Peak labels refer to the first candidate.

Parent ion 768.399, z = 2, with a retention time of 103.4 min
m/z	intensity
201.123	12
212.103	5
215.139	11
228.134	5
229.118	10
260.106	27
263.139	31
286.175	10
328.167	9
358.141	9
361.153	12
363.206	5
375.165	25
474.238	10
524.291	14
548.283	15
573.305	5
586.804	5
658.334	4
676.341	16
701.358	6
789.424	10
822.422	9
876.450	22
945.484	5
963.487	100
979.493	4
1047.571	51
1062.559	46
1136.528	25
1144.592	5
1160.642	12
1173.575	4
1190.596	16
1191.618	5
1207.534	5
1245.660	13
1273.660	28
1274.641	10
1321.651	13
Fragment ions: 263.139 -> y2 +PF, 548.283 -> y4 +RE, 676.341 -> y5 +Q, 789.424 -> y6 +L, 876.450 -> y7 +S, 963.487 -> y8 +S, 1062.559 -> y9 +V, 1321.651 -> y11 +MQ, 215.139 -> b2 +LT, 474.238 -> b4 +MQ, 573.305 -> b5 +V, 1273.660 -> b11, 658.334 -> y5-H2O, 945.484 -> y8-H2O, 1173.575 -> y10-NH3, 586.804 -> y10-H2O^2, 328.167 -> b3-H2O, 1245.660 -> a11, 201.123 -> internal SL, 228.134 -> internal QV, 260.106 -> internal MQ, 361.153 -> internal TMQ
Call: LTMQVSSLQREPF - 0.99
Modifications: none
Chemical formula: C67H110N18O21S
Matched intensity: 64%
Bonds covered: 8 of 12
Protein: Protein DEK (DEK, P35659)
Protein positions: 66-78
Neutral mass: 1534.783 Da
Order taken from the database: L1-T2, M3-Q4, R10-E11, P12-F13

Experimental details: Species of origin: Homo sapiens. Sample details: run type: fraction series; material: cell lysate tryptic digest; method: 2D SCX-RP UHPLC-MS/MS, long gradients; fraction: SCX 20 mM salt step. Peptides were fragmented with HCD.